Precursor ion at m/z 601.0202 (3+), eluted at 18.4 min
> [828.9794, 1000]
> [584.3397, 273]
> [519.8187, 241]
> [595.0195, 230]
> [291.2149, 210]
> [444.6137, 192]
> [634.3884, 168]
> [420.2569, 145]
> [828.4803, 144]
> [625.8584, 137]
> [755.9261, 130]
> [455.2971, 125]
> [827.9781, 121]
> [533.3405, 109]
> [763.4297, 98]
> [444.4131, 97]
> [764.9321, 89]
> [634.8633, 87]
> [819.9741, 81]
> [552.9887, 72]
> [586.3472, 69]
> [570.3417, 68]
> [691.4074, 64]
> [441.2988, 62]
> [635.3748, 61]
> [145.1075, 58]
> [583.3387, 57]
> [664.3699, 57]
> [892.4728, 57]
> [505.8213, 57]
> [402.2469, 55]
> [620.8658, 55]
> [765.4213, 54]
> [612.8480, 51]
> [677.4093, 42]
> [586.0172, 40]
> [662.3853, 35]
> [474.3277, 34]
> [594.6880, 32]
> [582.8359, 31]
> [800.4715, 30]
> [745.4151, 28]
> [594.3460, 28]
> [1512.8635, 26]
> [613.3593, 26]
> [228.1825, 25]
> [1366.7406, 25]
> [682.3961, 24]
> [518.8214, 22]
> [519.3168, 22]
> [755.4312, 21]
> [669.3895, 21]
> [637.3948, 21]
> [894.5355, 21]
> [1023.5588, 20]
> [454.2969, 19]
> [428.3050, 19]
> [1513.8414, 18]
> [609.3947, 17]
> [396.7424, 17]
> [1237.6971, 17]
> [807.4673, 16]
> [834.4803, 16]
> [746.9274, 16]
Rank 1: [iTRAQ4plex]-GK[iTRAQ4plex]YK[iTRAQ4plex]EETIEK[iTRAQ4plex] (confidence 99%)
Modified residues: an iTRAQ 4-plex tag on the N-terminus, an iTRAQ 4-plex tag on K2, an iTRAQ 4-plex tag on K4 and an iTRAQ 4-plex tag on K10 | Calculated monoisotopic mass: 1800.0480 Da | Error: -5.1 ppm | Matched intensity: 46% | Bond coverage: 9 of 9 | Protein match: Large ribosomal subunit protein uL24 (RPL26, P61254) | Species: Homo sapiens | Neutral mass: 1800.039 Da
Peak labels:
- 145.1075: cleaved tag
- 291.2149: y1
- 402.2469: y2-H2O
- 420.2569: y2
- 455.2971: b4^2+
- 474.3277: b2
- 519.8187: b5^2+
- 533.3405: y3
- 582.8359: y7^2+
- 584.3397: b6^2+
- 595.0195: precursor-H2O^3+
- 609.3947: a3
- 625.8584: b7-H2O^2+
- 634.3884: y4
- 634.8633: b7^2+
- 637.3948: b3
- 664.3699: y8^2+
- 682.3961: b8-H2O^2+
- 691.4074: b8^2+
- 745.4151: y5-H2O
- 746.9274: b9-H2O^2+
- 755.9261: b9^2+
- 763.4297: y5
- 800.4715: y9^2+
- 892.4728: y6

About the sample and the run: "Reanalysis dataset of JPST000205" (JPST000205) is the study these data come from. The sample is from Homo sapiens. Peptides were produced with trypsin as the protease. MS/MS acquired on LTQ Orbitrap Velos.